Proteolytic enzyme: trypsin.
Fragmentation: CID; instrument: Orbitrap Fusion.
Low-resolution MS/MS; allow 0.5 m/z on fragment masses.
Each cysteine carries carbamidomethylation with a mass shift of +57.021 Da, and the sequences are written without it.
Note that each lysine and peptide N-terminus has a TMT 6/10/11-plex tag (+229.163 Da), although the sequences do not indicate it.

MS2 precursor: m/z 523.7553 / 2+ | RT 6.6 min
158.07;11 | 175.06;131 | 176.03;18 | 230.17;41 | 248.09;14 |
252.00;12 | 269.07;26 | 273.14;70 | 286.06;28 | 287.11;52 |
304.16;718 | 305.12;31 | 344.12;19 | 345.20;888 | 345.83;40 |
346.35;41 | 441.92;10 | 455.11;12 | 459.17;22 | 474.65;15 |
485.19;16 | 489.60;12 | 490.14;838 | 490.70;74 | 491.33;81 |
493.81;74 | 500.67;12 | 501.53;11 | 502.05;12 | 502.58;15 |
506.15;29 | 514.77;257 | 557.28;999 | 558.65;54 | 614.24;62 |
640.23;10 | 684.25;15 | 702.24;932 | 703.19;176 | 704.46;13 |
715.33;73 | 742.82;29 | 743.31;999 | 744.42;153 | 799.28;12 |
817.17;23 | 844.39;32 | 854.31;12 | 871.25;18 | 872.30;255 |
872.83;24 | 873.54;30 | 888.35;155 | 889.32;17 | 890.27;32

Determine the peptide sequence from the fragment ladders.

Taking the precursor at m/z 523.7553 with its charge of 2+, we get a neutral mass of 1045.496 Da.

y series | from C-terminus | start H2O + H+ (19.018):
y1 175.06: +156.04 = R
y2 304.16: +129.10 = E
y? 490.14: +185.98 = a gap (could be W, or A + D, or E + G, or S + V, in either order)
y? 702.24: +212.10 = a gap (could be D + P, or L/I + V, in either order)
Difference between MH+ and the last y ion: 344.26 = D with the terminal +229.16

Start at 1.007 (a proton) and follow the b series from the N-terminus:
b1 345.20: +344.19 = D with the terminal +229.16
b3 557.28: +212.08 = a gap (could be D + P, or L/I + V, in either order)
b4 614.24: +56.96 = G
b5 743.31: +129.07 = E
b6 872.30: +128.99 = E
MH+ - H2O - last b ion: 156.19 = R

Reading, N- to C-terminus: D(212.08 Da)GEER (unresolved stretches are given as masses).

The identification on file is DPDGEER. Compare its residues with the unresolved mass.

Gap 212.08 -> PD (212.080)
The peptide's calculated mass is 1045.488 Da.

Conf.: 99%
Marked peaks:
* 557.28 = b3
* 743.31 = b5
* 702.24 = y6
* 345.20 = b1
* 490.14 = y4
* 304.16 = y2
* 514.77 = precursor-H2O++
* 872.30 = b6
* 703.19 = y6 isotope
* 744.42 = b5 isotope
* 175.06 = y1
* 715.33 = a5
* 614.24 = b4
* 287.11 = y2-NH3
* 844.39 = a6
* 286.06 = y2-H2O